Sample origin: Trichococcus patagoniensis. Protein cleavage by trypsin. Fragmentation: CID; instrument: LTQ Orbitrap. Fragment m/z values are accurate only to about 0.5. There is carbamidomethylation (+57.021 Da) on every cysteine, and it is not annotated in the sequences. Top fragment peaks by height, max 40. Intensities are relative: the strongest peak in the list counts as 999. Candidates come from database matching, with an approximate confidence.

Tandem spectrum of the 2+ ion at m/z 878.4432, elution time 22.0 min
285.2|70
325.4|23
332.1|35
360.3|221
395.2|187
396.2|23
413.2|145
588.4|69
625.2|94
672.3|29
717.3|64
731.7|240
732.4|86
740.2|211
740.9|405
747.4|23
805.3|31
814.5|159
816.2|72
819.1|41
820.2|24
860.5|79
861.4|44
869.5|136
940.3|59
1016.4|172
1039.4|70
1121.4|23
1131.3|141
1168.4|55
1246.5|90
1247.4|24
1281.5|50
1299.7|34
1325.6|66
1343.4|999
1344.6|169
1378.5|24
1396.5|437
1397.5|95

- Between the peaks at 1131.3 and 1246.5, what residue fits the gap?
  Taking the difference yields 115.2, in agreement with aspartate (D), residue mass 115.0.

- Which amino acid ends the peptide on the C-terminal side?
  It is arginine (R).

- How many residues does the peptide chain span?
  Peptide length = 15 residues.

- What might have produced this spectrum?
  KFHPDDTVVEIDGQR [99%]

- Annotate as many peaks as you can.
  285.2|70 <y2-H2O>
325.4|23 <?>
332.1|35 <?>
360.3|221 <y3>
395.2|187 <b3-H2O>
396.2|23 <?>
413.2|145 <b3>
588.4|69 <y5>
625.2|94 <b5>
672.3|29 <y12++>
717.3|64 <y6>
731.7|240 <y13-H2O++>
732.4|86 <?>
740.2|211 <b6>
740.9|405 <y13++>
747.4|23 <?>
805.3|31 <y14-H2O++>
814.5|159 <y14++>
816.2|72 <y7>
819.1|41 <?>
820.2|24 <?>
860.5|79 <?>
861.4|44 <?>
869.5|136 <precursor-H2O++>
940.3|59 <b8>
1016.4|172 <y9>
1039.4|70 <b9>
1121.4|23 <?>
1131.3|141 <y10>
1168.4|55 <b10>
1246.5|90 <y11>
1247.4|24 <y11 13C>
1281.5|50 <b11>
1299.7|34 <?>
1325.6|66 <y12-H2O>
1343.4|999 <y12>
1344.6|169 <?>
1378.5|24 <b12-H2O>
1396.5|437 <b12>
1397.5|95 <b12 13C>

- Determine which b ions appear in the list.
  b3, b5, b6, b8, b9, b10, b11 and b12.

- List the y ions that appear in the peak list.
  y3, y5, y6, y7, y9, y10, y11, y12, y13 and y14.